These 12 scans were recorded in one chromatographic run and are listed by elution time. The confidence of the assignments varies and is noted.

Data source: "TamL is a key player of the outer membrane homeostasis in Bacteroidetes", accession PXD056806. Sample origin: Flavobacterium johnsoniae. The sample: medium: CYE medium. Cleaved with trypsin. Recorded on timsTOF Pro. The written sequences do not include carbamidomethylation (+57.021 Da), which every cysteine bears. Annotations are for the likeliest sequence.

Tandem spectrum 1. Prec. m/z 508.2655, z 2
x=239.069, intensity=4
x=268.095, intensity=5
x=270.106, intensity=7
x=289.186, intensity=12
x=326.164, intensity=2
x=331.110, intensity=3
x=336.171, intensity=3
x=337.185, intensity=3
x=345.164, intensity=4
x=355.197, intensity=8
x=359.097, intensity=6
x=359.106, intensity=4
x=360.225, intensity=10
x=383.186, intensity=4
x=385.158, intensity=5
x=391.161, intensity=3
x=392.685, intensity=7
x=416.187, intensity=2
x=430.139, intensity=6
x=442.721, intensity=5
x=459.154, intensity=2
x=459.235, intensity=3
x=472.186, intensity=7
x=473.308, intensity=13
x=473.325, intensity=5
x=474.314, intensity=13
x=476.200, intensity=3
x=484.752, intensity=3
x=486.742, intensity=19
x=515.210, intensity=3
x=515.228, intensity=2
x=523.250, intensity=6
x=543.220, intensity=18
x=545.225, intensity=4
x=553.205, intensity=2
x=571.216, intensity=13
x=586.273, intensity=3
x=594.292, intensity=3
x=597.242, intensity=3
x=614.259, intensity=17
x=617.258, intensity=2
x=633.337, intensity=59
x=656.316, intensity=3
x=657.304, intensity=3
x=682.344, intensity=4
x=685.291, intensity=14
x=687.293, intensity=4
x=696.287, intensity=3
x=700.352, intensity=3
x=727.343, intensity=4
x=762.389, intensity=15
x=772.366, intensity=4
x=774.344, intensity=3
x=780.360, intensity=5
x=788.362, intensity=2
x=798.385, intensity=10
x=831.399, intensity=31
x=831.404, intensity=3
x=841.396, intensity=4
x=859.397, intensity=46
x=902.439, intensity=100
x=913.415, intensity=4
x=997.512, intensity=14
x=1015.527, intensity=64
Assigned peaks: y9+ at 902.44 | precursor+ at 1015.53 | y6+ at 633.34 | b5+ at 543.22 | y7+ at 762.39 | y5+ at 473.31 | y3+ at 289.19 | y4+ at 360.23 | b8+ at 798.39 | a4+ at 355.20 | int S[Dehydrated]ECL at 472.19 | int AS[Dehydrated]E at 270.11 | int AS[Dehydrated]EC at 430.14 | y9-H2O++ at 442.72 | b8-H2O+ at 780.36 | b7+ at 727.34 | b4+ at 383.19 | b6+ at 656.32 | y8+ at 831.40 | a5+ at 515.23
ID: LAS[Dehydrated]ECLAAAK
Posterior probability: 85%
Lower-ranked matches: another sequence or form [15%]

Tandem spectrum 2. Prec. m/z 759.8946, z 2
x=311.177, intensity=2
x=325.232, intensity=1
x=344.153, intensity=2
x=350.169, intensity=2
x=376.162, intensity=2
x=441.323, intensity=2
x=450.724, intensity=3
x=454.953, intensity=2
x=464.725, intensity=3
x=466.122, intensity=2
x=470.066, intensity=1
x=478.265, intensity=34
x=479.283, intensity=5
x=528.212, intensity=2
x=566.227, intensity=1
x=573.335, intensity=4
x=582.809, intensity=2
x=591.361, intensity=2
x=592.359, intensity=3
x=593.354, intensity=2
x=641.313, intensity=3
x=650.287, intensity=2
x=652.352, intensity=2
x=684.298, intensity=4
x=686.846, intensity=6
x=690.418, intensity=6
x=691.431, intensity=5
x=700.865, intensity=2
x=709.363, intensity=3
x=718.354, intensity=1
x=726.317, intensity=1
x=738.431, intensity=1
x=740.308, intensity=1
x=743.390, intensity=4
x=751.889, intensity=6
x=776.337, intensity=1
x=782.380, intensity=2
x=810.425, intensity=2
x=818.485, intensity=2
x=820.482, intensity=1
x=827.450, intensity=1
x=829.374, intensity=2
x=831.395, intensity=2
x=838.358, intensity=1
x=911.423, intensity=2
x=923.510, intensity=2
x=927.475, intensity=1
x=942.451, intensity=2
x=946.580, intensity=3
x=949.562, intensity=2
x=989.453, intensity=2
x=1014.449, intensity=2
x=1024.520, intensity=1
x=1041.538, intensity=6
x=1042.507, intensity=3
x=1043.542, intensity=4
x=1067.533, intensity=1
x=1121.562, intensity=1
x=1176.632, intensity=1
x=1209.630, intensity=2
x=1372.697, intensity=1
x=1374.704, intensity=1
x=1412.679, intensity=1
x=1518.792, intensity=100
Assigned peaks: precursor+ at 1518.79 | y4+ at 478.27 | y6+ at 690.42 | b12++ at 686.85 | b9+ at 1041.54 | b6-NH3+ at 684.30 | y12++ at 709.36 | b8++ at 464.73 | y8+ at 946.58 | y7+ at 818.49 | b3+ at 344.15 | y12-NH3++ at 700.87 | b7+ at 829.37 | y5+ at 591.36 | b11+ at 1209.63 | b8-NH3+ at 911.42 | y11++ at 652.35 | b10-NH3+ at 1121.56 | b9-NH3+ at 1024.52 | b12+ at 1372.70
ID: TNQDNKQVLPAYK
Posterior probability: 90%

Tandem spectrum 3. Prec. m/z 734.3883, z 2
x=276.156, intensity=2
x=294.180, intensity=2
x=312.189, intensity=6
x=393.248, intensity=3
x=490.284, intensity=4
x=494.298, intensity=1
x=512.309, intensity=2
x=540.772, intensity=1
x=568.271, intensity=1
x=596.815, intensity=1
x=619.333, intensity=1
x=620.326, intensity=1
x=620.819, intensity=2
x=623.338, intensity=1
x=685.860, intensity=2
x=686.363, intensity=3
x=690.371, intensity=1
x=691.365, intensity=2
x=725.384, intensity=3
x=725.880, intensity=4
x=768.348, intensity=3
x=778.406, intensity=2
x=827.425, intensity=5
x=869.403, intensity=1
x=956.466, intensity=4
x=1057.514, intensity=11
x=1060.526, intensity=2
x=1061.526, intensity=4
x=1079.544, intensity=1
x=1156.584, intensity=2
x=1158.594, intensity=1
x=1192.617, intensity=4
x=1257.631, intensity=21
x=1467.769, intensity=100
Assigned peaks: precursor+ at 1467.77 | y11+ at 1257.63 | y9+ at 1057.51 | b3+ at 312.19 | y7+ at 827.43 | y4+ at 490.28 | y8+ at 956.47 | b10-H2O+ at 1061.53 | b11+ at 1192.62 | precursor-NH3++ at 725.88 | y12++ 13C at 686.36 | precursor-H2O++ at 725.38 | b4-H2O+ at 393.25 | y12++ at 685.86 | b3-H2O+ at 294.18 | b5+ at 512.31 | y10+ at 1156.58 | y2+ at 276.16 | b7+ at 778.41 | y5+ at 619.33 | b10+ at 1079.54 | b5-H2O+ at 494.30 | y6+ at 690.37 | b6-H2O+ at 623.34 | b11++ at 596.82
ID: PITVTEHAETLEK
Posterior probability: 99%

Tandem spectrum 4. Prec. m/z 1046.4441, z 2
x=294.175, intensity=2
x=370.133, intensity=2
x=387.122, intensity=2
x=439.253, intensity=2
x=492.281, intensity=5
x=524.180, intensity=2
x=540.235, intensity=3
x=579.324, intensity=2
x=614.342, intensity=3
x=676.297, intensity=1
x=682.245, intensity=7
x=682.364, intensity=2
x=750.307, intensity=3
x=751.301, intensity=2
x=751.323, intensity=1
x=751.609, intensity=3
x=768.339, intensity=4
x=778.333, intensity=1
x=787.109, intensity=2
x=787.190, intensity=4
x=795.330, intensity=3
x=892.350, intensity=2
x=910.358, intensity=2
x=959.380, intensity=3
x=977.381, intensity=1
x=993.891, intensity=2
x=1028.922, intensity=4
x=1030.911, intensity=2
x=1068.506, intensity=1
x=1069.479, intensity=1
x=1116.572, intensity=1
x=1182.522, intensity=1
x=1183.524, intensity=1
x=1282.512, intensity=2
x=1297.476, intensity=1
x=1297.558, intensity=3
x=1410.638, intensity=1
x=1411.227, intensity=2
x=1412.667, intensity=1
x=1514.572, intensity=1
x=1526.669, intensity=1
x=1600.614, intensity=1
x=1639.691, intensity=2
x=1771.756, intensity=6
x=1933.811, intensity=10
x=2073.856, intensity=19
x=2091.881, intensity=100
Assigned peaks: precursor+ at 2091.88 | y17+ at 1933.81 | b6+ at 682.25 | y4+ at 492.28 | y12+ at 1297.56 | b7+ at 795.33 | y5+ at 579.32 | y2+ at 294.18 | b8+ at 910.36 | b8-H2O+ at 892.35 | y15+ at 1639.69 | b12+ at 1297.48 | b15+ at 1600.61 | y13+ at 1410.64 | y10+ at 1068.51 | y11+ 13C at 1183.52 | y11+ at 1182.52
ID: SAYMNDLN[Deamidated]NGTDDTSPTFK
Posterior probability: 95%

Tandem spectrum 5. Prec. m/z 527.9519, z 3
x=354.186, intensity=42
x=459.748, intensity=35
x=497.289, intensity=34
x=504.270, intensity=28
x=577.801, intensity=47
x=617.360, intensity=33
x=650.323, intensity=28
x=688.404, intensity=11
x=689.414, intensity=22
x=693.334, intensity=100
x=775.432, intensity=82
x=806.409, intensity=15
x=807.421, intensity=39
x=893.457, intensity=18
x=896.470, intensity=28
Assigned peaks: b5+ at 693.33 | y8+ at 775.43 | y6+ at 617.36 | y5+ at 504.27 | b7+ at 893.46 | b6+ at 806.41 | y7+ at 688.40
ID: RPFYELSAINSGVK picked at isotope +1
Posterior probability: 90%

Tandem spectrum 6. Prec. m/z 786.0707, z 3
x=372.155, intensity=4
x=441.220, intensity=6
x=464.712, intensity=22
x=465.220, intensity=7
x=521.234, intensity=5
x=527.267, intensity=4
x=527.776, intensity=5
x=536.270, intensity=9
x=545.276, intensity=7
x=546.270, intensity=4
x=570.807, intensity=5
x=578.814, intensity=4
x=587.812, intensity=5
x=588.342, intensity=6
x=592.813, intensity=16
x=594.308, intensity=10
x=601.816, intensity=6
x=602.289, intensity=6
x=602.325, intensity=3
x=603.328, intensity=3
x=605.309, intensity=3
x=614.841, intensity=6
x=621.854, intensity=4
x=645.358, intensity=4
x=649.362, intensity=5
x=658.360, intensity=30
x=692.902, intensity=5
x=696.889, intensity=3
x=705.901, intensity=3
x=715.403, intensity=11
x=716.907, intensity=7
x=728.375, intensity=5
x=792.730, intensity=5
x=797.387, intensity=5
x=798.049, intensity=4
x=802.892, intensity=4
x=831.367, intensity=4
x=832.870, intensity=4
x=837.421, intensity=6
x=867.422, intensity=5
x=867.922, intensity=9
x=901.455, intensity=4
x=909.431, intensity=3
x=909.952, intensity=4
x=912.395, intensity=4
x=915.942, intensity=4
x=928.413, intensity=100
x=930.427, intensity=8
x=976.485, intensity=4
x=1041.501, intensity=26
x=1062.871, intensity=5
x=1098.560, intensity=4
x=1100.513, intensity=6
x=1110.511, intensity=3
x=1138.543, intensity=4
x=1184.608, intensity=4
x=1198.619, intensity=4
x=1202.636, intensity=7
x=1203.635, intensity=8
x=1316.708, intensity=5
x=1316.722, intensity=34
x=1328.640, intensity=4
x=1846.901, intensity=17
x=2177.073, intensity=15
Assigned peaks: y9+ at 928.41 | b12++ at 658.36 | y10+ at 1041.50 | y9++ at 464.71 | b11-H2O++ at 592.81 | b10-H2O++ at 536.27 | b11+ 13C at 1203.64 | b11+ at 1202.64 | b10++ at 545.28 | b11++ at 601.82 | y6+ at 602.29 | y14++ at 728.38 | b12-H2O++ at 649.36 | y8+ at 831.37 | b8+ at 901.46 | b11-H2O+ at 1184.61 | b13-H2O++ at 705.90
ID: SLSELKNESTIIIPNDPTN[Deamidated]GGR
Posterior probability: 80%
Lower-ranked matches: another sequence or form [20%]

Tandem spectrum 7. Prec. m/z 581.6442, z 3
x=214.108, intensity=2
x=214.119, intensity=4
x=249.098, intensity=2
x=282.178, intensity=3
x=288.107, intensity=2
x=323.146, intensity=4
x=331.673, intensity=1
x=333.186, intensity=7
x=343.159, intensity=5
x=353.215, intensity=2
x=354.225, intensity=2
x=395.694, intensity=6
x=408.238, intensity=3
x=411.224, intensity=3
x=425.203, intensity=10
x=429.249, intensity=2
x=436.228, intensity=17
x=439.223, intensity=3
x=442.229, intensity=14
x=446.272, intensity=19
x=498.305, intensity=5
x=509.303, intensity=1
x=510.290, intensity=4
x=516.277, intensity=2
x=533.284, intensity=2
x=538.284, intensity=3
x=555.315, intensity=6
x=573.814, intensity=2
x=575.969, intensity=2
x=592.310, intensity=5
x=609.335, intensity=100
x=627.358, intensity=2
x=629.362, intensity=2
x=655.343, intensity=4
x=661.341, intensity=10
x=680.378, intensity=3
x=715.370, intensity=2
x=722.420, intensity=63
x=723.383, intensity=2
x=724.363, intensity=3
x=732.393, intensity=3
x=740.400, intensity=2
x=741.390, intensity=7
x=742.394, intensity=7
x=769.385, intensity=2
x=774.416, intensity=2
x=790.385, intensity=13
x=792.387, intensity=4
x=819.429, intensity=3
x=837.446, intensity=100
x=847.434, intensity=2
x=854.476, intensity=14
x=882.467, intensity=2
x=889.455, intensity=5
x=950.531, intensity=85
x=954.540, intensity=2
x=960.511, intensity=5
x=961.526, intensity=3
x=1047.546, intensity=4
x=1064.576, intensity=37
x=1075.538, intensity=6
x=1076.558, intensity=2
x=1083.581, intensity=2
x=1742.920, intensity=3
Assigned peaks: y7-NH3+ at 837.45 | y5-H2O+ at 609.34 | y9-H2O+ at 1064.58 | b4+ at 436.23 | y7+ at 854.48 | b7+ at 790.39 | b6+ at 661.34 | y6+ at 741.39 | b7++ at 395.69 | b8+ at 889.46 | y4+ at 498.31 | b3+ at 323.15 | a4+ at 408.24 | precursor+ at 1742.92 | y6-NH3+ at 724.36 | b5+ at 533.28 | y6-H2O+ at 723.38 | b2-NH3+ at 249.10 | precursor-NH3+++ at 575.97
ID: HQGLPQEVLNEN[Ammonia-loss]LLR
Posterior probability: 70%
Lower-ranked matches: another sequence or form [30%]

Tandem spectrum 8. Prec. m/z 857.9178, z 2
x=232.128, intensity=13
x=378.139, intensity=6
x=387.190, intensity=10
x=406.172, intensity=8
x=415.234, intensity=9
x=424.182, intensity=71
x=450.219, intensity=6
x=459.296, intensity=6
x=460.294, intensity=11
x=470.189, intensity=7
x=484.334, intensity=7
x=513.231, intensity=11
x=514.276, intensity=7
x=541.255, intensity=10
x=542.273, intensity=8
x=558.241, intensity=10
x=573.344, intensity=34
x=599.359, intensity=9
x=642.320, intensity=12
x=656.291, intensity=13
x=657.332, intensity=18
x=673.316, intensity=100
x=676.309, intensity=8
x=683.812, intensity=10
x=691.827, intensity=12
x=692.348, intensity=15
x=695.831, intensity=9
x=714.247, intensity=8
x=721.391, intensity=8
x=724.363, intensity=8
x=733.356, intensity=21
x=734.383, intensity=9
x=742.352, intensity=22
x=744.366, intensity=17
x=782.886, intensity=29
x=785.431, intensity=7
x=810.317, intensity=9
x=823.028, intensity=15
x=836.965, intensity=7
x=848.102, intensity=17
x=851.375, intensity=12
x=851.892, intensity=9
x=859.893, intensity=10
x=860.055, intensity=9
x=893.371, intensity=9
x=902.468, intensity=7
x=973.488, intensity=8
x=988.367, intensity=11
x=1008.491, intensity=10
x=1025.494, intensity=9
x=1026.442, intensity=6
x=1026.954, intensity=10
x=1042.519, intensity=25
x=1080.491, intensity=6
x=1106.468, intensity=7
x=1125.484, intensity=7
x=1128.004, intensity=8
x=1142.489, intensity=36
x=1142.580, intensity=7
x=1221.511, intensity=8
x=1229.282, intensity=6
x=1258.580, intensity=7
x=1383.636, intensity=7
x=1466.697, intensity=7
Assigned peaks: y7+ at 673.32 | y12+ at 1142.49 | b5+ at 573.34 | b10+ at 1042.52 | y8+ at 744.37 | y2+ at 232.13 | y7-NH3+ at 656.29 | y4-NH3+ at 387.19 | y6-H2O+ at 558.24 | b10-NH3+ at 1025.49 | b7+ at 785.43 | int PDADA at 470.19 | y12-NH3+ at 1125.48 | b15-NH3+ at 1466.70 | b4+ at 459.30
ID: LVFVNPDADAPN[Deamidated]GATVN
Posterior probability: 85%
Lower-ranked matches: another sequence or form [15%]

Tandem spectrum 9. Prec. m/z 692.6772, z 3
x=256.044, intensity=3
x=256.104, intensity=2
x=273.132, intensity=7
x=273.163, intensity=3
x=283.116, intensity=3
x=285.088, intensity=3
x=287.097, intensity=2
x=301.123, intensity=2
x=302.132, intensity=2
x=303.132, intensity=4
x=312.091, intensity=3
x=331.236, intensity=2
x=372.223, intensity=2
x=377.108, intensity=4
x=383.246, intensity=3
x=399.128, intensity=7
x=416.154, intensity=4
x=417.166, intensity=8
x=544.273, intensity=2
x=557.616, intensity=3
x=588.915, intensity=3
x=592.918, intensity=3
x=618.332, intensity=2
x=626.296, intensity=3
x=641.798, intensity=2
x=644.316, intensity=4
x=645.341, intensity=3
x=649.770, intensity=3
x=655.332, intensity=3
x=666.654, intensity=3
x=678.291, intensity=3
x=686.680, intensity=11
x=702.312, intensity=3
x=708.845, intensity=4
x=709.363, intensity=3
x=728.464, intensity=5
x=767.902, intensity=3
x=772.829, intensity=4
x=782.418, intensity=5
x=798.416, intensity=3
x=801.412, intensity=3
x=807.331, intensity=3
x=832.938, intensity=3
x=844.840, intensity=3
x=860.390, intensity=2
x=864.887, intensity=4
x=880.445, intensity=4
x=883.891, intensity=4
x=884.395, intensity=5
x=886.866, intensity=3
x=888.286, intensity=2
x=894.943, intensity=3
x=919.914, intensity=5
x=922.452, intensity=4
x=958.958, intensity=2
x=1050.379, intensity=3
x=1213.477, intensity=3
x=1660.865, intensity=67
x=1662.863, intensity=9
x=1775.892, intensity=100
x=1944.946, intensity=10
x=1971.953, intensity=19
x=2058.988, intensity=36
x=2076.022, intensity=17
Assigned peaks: y16+ at 1775.89 | y15+ at 1660.87 | precursor+ at 2076.02 | precursor-H2O+++ at 686.68 | y17-NH3+ at 1944.95 | a2+ at 273.13 | b3-NH3+ at 399.13 | y14++ at 782.42 | y7+ at 728.46 | b3+ at 416.15 | b15-NH3++ at 864.89 | b2-H2O+ at 283.12 | y3+ at 331.24
ID: NWDPSNDRDFTGLQVLAK
Posterior probability: 75%
Lower-ranked matches: another sequence or form [25%]

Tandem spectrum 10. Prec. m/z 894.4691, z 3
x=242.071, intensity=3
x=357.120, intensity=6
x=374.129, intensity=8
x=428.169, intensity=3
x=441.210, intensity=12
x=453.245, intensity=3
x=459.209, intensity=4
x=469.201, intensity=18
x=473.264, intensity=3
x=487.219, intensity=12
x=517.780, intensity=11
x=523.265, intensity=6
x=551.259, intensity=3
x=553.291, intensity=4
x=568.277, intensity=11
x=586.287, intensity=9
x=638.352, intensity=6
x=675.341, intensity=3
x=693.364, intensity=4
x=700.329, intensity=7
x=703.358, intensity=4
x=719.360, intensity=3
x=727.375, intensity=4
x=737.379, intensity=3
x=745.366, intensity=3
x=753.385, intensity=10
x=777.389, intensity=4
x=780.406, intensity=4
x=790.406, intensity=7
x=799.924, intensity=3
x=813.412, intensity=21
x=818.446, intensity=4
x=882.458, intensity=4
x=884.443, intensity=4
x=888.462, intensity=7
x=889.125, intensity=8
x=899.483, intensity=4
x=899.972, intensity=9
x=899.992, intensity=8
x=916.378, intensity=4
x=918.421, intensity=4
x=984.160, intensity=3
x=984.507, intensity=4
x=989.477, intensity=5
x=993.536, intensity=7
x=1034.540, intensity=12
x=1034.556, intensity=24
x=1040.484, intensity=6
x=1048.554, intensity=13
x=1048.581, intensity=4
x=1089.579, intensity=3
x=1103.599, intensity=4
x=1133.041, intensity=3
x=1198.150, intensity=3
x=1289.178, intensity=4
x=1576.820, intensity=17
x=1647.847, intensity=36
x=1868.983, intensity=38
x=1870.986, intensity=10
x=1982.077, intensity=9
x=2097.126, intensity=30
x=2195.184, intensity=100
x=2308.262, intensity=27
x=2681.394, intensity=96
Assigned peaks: y22+ at 2195.18 | precursor+ at 2681.39 | y19+ at 1868.98 | b18+ at 1647.85 | y23+ at 2308.26 | y10+ at 1034.56 | b9+ at 813.41 | b6-H2O+ at 469.20 | b17+ at 1576.82 | y21++ at 1048.55 | b6+ at 487.22 | b7-H2O+ at 568.28 | y10++ at 517.78 | b16++ at 753.39 | b7+ at 586.29 | y20+ at 1982.08 | y18++ 13C at 899.99 | b5+ at 374.13 | b8+ at 700.33 | y16-H2O++ at 790.41 | precursor-H2O+++ at 888.46 | y13++ at 638.35 | y18++ at 899.48 | y14-H2O++ at 693.36 | b10+ at 884.44 | y11++ at 553.29 | b17-NH3++ at 780.41 | y7-H2O+ at 719.36 | y7+ at 737.38 | y24++ at 1198.15 | y22-NH3++ at 1089.58
ID: N[Deamidated]GGGSIVNIASIHGQVAAPLSPAYTASK
Posterior probability: 90%

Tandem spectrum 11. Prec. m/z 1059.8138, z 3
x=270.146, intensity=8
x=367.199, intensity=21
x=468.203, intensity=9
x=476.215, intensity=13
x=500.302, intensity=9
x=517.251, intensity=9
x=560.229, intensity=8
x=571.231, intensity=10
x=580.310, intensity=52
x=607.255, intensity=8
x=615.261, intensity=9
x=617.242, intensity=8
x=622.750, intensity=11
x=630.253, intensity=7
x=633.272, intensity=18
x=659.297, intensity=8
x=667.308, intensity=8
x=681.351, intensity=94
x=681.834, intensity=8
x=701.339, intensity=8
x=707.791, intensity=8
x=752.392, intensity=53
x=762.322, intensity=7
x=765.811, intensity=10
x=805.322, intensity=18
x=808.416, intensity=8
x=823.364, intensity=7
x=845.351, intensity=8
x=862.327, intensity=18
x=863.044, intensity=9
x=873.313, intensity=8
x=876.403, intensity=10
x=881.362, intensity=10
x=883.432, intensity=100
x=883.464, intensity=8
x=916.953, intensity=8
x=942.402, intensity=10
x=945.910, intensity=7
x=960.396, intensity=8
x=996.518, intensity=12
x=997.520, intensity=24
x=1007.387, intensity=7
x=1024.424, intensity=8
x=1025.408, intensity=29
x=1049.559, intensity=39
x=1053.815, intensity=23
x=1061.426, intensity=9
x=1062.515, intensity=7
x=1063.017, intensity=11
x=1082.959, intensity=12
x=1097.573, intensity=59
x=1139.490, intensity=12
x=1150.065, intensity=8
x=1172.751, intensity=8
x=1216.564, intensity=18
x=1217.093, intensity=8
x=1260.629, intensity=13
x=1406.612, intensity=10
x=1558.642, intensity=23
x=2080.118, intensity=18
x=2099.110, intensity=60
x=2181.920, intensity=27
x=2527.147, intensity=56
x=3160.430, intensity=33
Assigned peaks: y8+ at 883.43 | y6+ at 681.35 | y10+ at 1097.57 | y24-H2O+ at 2527.15 | y7+ at 752.39 | y5+ at 580.31 | b10+ at 1025.41 | b21+ at 2181.92 | precursor-H2O+++ at 1053.82 | y3+ at 367.20 | b6+ at 633.27 | b8+ at 805.32 | y11+ at 1260.63 | y9+ at 996.52 | b6-H2O+ at 615.26 | b3-H2O+ at 270.15 | y13-NH3++ at 701.34 | b10-H2O+ at 1007.39
ID: STVTDEN[Deamidated]GGYSFSNVEAGTYTIMATNVGYK
Posterior probability: 85%
Lower-ranked matches: another sequence or form [15%]

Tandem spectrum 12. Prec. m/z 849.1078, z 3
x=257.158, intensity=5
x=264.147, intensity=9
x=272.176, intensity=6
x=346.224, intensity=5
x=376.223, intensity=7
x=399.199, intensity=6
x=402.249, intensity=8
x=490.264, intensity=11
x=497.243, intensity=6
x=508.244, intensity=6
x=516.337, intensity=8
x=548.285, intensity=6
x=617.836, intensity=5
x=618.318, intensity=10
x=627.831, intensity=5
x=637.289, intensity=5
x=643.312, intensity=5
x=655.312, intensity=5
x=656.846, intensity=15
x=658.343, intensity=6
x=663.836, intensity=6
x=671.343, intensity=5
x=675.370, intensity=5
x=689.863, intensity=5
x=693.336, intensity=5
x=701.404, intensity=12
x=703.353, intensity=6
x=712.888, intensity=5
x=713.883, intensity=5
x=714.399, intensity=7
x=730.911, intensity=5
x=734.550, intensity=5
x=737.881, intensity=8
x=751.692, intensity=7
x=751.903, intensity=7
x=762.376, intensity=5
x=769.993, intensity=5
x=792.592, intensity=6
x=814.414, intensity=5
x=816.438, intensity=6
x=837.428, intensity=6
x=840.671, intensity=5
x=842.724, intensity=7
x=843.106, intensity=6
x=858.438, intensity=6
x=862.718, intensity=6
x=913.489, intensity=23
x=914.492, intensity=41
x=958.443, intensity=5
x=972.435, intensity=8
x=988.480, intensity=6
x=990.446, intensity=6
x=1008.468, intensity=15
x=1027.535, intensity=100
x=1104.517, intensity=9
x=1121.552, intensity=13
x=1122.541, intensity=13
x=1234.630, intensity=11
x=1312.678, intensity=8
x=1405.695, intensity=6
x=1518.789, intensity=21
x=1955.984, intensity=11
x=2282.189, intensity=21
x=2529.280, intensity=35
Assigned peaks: y9+ at 1027.54 | y8+ at 913.49 | b14+ at 1518.79 | b9+ at 1008.47 | b10+ at 1121.55 | y6+ at 701.40 | b4+ at 490.26 | b11+ at 1234.63 | b10-NH3+ at 1104.52 | y4+ at 402.25 | b3+ at 376.22 | int GNIN at 399.20 | precursor-H2O+++ at 843.11 | b13+ at 1405.70 | y7+ at 816.44 | b9-H2O+ at 990.45 | y13++ at 712.89 | y11++ at 627.83 | b7-NH3+ at 762.38
ID: YVINTSTN[Deamidated]NIIGNINPDWIGGIR
Posterior probability: 45%
Lower-ranked matches: YVINTSTNN[Deamidated]IIGNINPDWIGGIR [35%]; YVIN[Deamidated]TSTNNIIGNINPDWIGGIR [10%]
The fragments leave the site open.